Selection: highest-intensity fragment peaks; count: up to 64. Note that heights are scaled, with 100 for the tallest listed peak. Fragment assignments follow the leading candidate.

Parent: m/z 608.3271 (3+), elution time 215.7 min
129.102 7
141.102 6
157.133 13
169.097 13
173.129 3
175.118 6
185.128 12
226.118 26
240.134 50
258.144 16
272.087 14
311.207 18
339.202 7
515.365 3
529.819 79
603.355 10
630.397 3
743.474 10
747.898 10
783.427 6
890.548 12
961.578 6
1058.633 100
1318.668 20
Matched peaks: y1 = 175.118 | y4 = 515.365 | y5 = 630.397 | y6 = 743.474 | y7 = 890.548 | y8 = 961.578 | y9 = 1058.633 | y9^2 = 529.819 | y10^2 = 603.355 | y13^2 = 747.898 | y14^2 = 783.427 | b3 = 258.144 | b3-18 = 240.134 | int PA-28 = 141.102 | int LA-28 = 157.133 | int PA = 169.097 | int LA = 185.128
Assignment: GSLADSSFPAFLDLVKR
Estimated confidence: almost certain
Alternative assignments: n/a
Modifications: none | Theoretical neutral mass: 1821.9625 Da | Precursor error: -1.7 ppm | Matched intensity: 79% | Backbone bonds with an ion: 10 of 16 | Taxon: Pseudomonas putida | Precursor neutral mass: 1821.959 Da

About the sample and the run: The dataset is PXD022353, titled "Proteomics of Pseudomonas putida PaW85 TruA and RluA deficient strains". Sampled organism(s): Pseudomonas putida KT2440. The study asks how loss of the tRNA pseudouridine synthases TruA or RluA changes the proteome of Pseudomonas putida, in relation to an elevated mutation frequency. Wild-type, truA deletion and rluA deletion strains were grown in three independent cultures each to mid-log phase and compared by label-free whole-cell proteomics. Conditions of this sample: strain: PaW85 (KT2440 isogenic); material: whole cells; genotype: wild type; medium: M9 glucose + casamino acids; time: mid-log phase. The peptides come from proteins digested with trypsin. Source instrument: LTQ Orbitrap XL.